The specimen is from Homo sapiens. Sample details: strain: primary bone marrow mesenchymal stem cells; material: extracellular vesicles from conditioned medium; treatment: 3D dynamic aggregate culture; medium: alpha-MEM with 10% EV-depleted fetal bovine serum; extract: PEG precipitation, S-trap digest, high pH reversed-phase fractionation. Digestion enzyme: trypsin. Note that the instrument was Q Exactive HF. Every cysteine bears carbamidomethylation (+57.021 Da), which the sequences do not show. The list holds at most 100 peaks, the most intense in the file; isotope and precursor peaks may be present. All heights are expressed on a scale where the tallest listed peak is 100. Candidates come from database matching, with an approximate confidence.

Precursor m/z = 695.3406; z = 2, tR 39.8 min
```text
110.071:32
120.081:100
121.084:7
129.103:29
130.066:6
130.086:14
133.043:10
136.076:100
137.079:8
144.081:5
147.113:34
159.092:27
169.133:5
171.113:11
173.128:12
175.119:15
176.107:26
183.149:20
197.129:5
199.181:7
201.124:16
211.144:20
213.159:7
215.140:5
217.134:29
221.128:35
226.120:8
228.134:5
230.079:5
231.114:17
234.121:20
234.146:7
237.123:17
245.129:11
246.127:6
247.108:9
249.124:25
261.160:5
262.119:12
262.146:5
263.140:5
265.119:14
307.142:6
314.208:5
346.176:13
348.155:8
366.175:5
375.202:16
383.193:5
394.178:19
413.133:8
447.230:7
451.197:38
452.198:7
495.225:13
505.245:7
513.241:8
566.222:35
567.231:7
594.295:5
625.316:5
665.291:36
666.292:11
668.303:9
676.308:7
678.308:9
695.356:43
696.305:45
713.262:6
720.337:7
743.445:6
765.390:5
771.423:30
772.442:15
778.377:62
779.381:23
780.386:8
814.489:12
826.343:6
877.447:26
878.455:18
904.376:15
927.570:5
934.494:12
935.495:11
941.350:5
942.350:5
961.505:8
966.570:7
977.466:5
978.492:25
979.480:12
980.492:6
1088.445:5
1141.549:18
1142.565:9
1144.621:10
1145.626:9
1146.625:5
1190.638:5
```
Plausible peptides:
1. FTYTVLVDGCSK - 0.99
Molecular formula: C62H96N14O20S
Bonds covered: 10 of 11
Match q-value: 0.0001
Protein match: Collagen alpha-2(I) chain (COL1A2, P08123)
Protein's organism: Homo sapiens
Neutral mass: 1388.667 Da
Residues whose order the peaks leave open: F1-T2
Explained peaks: imm Y 136.076, imm F 120.081, y7 778.377, y4 451.197, y6 665.291, y5 566.222, a2 221.128, y1 147.113, y1-H2O 129.103, y8 877.447, b2 249.124, y9 978.492, y7 iso1 779.381, y3 394.178, y8 iso1 878.455, y10 1141.549, b2-H2O 231.114, internal-TY-CO 237.123, internal-TV 201.124, y1-NH3 130.086, internal-TY 265.119, b4-H2O 495.225, internal-TV-CO 173.128, y6 iso1 666.292, imm C(cam) 133.043, internal-TY-H2O 247.108, y7 iso2 780.386, imm Y iso1 137.079, b4 513.241, y4 iso1 452.198, imm F iso1 121.084, y2 234.146, y5 iso1 567.231, internal-VL 213.159, b5-H2O 594.295, internal-TVL 314.208